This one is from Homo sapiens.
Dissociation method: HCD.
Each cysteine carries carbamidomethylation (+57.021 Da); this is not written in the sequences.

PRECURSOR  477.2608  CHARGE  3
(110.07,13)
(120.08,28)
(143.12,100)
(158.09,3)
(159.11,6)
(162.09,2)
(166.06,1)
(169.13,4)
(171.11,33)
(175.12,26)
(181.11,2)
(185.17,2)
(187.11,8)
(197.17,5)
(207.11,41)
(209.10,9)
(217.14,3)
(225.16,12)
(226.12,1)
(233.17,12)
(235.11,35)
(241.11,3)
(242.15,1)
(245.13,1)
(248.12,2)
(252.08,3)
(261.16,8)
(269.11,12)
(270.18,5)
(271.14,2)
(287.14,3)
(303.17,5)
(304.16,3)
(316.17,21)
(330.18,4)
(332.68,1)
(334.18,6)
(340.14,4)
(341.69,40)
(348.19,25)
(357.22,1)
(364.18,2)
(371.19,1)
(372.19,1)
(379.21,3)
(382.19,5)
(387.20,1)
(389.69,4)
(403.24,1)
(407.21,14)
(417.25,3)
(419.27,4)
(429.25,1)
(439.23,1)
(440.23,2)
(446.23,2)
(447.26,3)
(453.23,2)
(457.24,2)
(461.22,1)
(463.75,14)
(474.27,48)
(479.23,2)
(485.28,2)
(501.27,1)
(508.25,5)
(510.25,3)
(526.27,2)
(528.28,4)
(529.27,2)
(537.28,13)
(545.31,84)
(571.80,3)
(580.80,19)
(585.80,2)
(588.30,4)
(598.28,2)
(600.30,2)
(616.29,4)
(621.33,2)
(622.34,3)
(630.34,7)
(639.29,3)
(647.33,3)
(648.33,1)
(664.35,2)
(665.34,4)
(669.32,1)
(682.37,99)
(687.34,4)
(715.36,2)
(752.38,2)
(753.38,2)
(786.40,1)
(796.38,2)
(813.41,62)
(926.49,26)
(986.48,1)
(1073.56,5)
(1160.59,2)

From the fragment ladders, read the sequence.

In neutral form, the 3+ precursor at m/z 477.2608 has a mass of 1428.761 Da.

y ladder as read from the C-terminus, with water plus a proton (19.018) as the base:
y1 175.12: +156.10 = R
y2 304.16: +129.04 = E
y3 417.25: +113.09 = L/I
y4 474.27: +57.02 = G
y5 545.31: +71.04 = A
y6 682.37: +137.06 = H
y7 813.41: +131.04 = M
y8 926.49: +113.08 = L/I
y9 1073.56: +147.07 = F
y10 1160.59: +87.03 = S
Delta mass, final y ion to intact peptide (MH+): 269.18 = a gap that fits L/I + R (order open)

b ions, from the N-terminus, starting at a proton (1.007):
b2 171.11: +170.10 = a gap that fits A + V, or G + L/I (order open)
b3 270.18: +99.07 = V
b4 357.22: +87.04 = S

Partial sequence: {170.10}VSFLMHAGLER. L stands for leucine or isoleucine, which have the same mass.

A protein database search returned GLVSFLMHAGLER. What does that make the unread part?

- GL: calculated 170.106, observed 170.10
Peptide mass: 1428.755 Da (calculated).

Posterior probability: 0.99
Fragment ions: Imm-H 110.07; Imm-F 120.08; a2 143.12; y1-NH3 158.09; int VS-CO 159.11; b2 171.11; y1 175.12; int HA-CO 181.11; int VS 187.11; int SF-CO 207.11; int HA 209.10; int LM-CO 217.14; int FL-CO 233.17; int SF 235.11; int MH-CO 241.11; int AGL 242.15; int LM 245.13; int FL 261.16; int MH 269.11; b3 270.18; y2-NH3 287.14; y2 304.16; int VSF-H2O 316.17; int SFL-H2O 330.18; y6-H2O++ 332.68; int VSF 334.18; int MHA 340.14; y6++ 341.69; int SFL 348.19; b4 357.22; int AGLE 371.19; int HAGL 379.21; int LMH 382.19; y7++ 407.21; y3 417.25; int LVSF 447.26; int LMHA 453.23; y4-NH3 457.24; y8++ 463.75; y4 474.27; int SFLM 479.23; y5-NH3 528.28; y9++ 537.28; y5 545.31; y10-H2O++ 571.80; y10++ 580.80; y11-H2O++ 621.33; y11++ 630.34; y6-H2O 664.35; y6-NH3 665.34; y6 682.37; y7-NH3 796.38; y7 813.41; y8 926.49; y9 1073.56; y10 1160.59